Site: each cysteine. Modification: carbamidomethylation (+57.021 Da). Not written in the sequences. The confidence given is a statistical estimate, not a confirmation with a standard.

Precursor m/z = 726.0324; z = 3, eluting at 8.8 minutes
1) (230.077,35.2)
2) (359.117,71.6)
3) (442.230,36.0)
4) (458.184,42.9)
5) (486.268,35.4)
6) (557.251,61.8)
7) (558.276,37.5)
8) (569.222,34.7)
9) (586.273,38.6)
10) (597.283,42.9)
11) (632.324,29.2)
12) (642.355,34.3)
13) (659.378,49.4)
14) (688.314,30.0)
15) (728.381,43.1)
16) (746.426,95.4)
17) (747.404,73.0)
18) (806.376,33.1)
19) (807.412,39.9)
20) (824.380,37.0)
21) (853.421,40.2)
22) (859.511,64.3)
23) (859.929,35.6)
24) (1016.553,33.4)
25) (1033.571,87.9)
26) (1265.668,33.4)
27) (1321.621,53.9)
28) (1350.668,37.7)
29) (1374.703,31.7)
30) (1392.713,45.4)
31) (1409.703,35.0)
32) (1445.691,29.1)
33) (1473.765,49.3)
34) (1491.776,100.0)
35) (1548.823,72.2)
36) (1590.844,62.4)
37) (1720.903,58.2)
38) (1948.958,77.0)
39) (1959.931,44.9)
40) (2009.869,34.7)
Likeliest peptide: NLDNEVVETESSISNNKKR
Est. probability: 90%
Mods: none
Elemental formula: C88H150N28O36
Explained intensity: 41%
Protein: Regulatory protein SWI4 (SWI4, P25302)
Position in protein: 893-911
Taxon: Saccharomyces cerevisiae
Measured neutral mass: 2175.075 Da
Order not shown by the fragments: N1-L2, D3-E5, E8-E10, S14-R19
Assignments: 746.426 y6, 859.511 y7, 1033.571 y9, 1392.713 y12, 1491.776 y13, 1590.844 y14, 1948.958 y17, 1016.553 y9-NH3, 1374.703 y12-H2O, 1473.765 y13-H2O, 569.222 b5-NH3, 359.117 int. DNE, 442.230 int. NEVV

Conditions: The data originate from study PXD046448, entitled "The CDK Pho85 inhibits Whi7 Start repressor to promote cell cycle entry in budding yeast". The sample was sourced from Saccharomyces cerevisiae. Recorded for this sample: genotype: wild type; method: TiO2 phospho enrichment, timsTOF Flex ddaPASEF. The protease used was trypsin.